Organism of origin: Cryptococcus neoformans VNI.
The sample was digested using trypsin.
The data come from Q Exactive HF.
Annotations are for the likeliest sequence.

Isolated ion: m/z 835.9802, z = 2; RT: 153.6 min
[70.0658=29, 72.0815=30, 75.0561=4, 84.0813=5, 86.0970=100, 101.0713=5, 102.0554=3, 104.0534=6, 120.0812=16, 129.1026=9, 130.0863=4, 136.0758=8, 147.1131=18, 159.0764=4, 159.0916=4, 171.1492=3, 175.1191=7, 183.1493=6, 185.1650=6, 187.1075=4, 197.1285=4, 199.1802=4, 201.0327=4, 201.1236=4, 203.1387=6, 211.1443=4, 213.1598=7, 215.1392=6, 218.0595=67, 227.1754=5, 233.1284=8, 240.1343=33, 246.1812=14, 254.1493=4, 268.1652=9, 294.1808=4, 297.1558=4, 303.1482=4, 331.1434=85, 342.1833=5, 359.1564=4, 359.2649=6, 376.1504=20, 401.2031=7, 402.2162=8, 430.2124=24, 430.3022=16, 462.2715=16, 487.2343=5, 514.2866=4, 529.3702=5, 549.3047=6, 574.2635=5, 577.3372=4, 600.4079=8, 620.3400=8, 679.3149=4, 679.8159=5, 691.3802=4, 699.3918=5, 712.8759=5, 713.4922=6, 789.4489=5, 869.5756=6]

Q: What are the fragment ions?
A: y1 +K (147.1131) | y2 +V (246.1812) | y3 +I (359.2649) | y4 +A (430.3022) | y5 +V (529.3702) | y6 +A (600.4079) | y7 +L (713.4922) | y9 +GV (869.5756) | b2 +GC(cam) (218.0595) | b3 +I (331.1434) | b4 +V (430.2124) | b5 +G (487.2343) | b6 +S (574.2635) | y1-H2O (129.1026) | y1-NH3 (130.0863) | a3 (303.1482) | a4 (402.2162) | int IV-CO (185.1650) | int IV (213.1598) | int VGSD (359.1564) | V immonium (72.0815) | K-NH3 immonium (84.0813) | L/I immonium (86.0970)

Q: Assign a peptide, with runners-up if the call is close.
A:
#1 GC(cam)IVGSDIGVLAVAIVK (almost certain, 99%)

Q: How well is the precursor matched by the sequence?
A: The theoretical m/z is 835.9791, which gives an error of +1.3 ppm.

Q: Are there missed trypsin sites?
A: There are none.

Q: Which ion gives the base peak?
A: m/z 86.0970, ion L/I immonium, the immonium ion of leucine or isoleucine.

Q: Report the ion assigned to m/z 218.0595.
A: m/z 218.0595 = b2; the first 2 residues (GC), charge 1+.